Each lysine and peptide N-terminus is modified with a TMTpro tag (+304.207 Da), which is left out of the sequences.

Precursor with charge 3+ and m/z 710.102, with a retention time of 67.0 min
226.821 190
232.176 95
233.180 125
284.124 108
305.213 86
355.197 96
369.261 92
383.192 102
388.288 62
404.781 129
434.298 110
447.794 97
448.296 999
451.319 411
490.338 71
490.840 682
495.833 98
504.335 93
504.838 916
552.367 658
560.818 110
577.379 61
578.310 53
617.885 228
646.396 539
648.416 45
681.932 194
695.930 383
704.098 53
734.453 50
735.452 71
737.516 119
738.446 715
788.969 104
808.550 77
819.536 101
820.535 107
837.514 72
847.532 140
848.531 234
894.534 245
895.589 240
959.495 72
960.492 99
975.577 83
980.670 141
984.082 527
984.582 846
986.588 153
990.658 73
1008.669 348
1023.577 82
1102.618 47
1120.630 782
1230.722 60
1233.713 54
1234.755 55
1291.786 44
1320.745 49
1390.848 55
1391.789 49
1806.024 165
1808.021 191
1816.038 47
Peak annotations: 284.124 -> int. PEG, 305.213 -> tag ion, 369.261 -> b1(2+), 383.192 -> int. PEGV, 404.781 -> b2(2+), 448.296 -> b3(2+), 451.319 -> y1, 495.833 -> b4-H2O(2+), 504.838 -> b4(2+), 552.367 -> y2, 560.818 -> y7(2+), 617.885 -> b6(2+), 646.396 -> b7(2+), 695.930 -> b8(2+), 704.098 -> precursor-H2O(3+), 737.516 -> b1, 738.446 -> y3, 788.969 -> b9(2+), 808.550 -> b2, 837.514 -> y4, 894.534 -> y5, 895.589 -> b3, 980.670 -> a4, 990.658 -> b4-H2O, 1008.669 -> b4, 1023.577 -> y6, 1102.618 -> y7-H2O, 1120.630 -> y7, 1233.713 -> y8, 1234.755 -> b6, 1291.786 -> b7, 1320.745 -> y9, 1390.848 -> b8, 1391.789 -> y10
Potential peptides:
1) KASIPEGVWTK - 99%
Theoretical neutral mass: 2127.2874 Da
Backbone bonds with an ion: 10 of 10
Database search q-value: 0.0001
Measured neutral mass: 2127.284 Da
Order taken from the database: none

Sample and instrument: The protease here was trypsin. MS instrument: Orbitrap Fusion Lumos.